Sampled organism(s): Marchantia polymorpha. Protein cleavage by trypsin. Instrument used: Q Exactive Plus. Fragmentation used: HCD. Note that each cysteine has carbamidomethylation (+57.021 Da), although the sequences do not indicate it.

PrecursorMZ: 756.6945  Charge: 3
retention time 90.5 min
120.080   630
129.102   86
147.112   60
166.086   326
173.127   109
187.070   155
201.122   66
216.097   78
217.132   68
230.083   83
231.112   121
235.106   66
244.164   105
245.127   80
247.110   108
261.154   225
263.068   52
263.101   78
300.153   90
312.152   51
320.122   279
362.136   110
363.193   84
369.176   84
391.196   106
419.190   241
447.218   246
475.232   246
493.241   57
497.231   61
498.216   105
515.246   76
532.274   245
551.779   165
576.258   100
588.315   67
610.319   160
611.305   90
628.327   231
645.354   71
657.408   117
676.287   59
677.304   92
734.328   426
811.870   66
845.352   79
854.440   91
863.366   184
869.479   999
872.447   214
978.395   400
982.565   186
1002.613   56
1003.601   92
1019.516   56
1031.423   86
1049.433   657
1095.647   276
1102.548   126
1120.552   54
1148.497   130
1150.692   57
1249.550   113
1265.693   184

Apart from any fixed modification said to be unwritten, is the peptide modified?
The answer is no.

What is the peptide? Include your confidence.
QSLGELPFFTVADEGTEGEGGK (99%)

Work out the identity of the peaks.
147.112: y1, 261.154: y3, 447.218: y5, 576.258: y6, 677.304: y7, 734.328: y8, 863.366: y9, 978.395: y10, 1049.433: y11, 1148.497: y12, 1249.550: y13, 216.097: b2, 515.246: b5, 628.327: b6, 872.447: b8, 1019.516: b9, 1120.552: b10, 129.102: y1-H2O, 845.352: y9-H2O, 1031.423: y11-H2O, 811.870: y16-H2O++, 312.152: b3-NH3, 369.176: b4-NH3, 497.231: b5-H2O, 498.216: b5-NH3, 610.319: b6-H2O, 611.305: b6-NH3, 854.440: b8-H2O, 1102.548: b10-H2O, 173.127: int(SL-CO), 187.070: int(GE), 201.122: int(SL), 217.132: int(PF-CO), 245.127: int(PF), 300.153: int(LGE), 493.241: int(PFFT), 120.080: imm(F)
Looks chimeric with: DFGVLIPDQGIALR (2+, m/z 757.42): 263.101: b2, 320.122: b3, 419.190: b4, 532.274: b5, 645.354: b6, 869.479: y8, 982.565: y9, 1095.647: y10